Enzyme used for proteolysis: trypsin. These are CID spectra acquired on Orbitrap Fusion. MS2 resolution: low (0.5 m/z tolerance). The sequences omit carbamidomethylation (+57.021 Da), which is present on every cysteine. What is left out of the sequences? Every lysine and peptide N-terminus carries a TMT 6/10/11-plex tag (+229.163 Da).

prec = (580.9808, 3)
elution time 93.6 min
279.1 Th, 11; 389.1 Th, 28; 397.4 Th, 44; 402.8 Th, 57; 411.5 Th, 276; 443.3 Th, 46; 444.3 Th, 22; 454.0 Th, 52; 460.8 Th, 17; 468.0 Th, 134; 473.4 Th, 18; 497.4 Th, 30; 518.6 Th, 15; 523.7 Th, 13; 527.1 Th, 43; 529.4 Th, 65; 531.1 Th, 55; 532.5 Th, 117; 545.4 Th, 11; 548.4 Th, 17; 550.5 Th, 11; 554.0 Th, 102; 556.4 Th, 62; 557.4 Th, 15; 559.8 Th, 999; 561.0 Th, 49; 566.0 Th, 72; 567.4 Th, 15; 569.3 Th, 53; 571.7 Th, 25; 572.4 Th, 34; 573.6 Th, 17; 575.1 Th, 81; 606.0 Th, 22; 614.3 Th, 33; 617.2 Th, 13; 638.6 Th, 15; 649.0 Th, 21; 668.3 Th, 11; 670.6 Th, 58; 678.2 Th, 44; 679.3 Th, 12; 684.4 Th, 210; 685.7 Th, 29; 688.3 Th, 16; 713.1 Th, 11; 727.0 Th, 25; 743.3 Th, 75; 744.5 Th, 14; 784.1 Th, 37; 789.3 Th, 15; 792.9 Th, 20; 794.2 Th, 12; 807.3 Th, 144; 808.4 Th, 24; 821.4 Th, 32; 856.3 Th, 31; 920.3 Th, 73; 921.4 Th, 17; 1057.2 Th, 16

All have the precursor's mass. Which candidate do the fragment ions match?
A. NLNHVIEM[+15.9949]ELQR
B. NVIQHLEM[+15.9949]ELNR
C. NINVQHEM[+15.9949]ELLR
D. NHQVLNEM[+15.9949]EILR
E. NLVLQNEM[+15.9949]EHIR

Best fit: B
The b and y ion matches total 9 for A, 18 for B, 7 for C, 10 for D and 4 for E.

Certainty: 0.99
Labelled peaks: 531.1 [y4] | 678.2 [y5] | 807.3 [y6] | 920.3 [y7] | 529.4 [y8++] | 443.3 [b2] | 556.4 [b3] | 684.4 [b4] | 821.4 [b5] | 411.5 [b5++] | 468.0 [b6++] | 532.5 [b7++] | 606.0 [b8++] | 670.6 [b9++] | 727.0 [b10++] | 784.1 [b11++] | 575.1 [parent-H2O+++] | 557.4 [b3 iso1] | 679.3 [y5 iso1] | 808.4 [y6 iso1] | 921.4 [y7 iso1]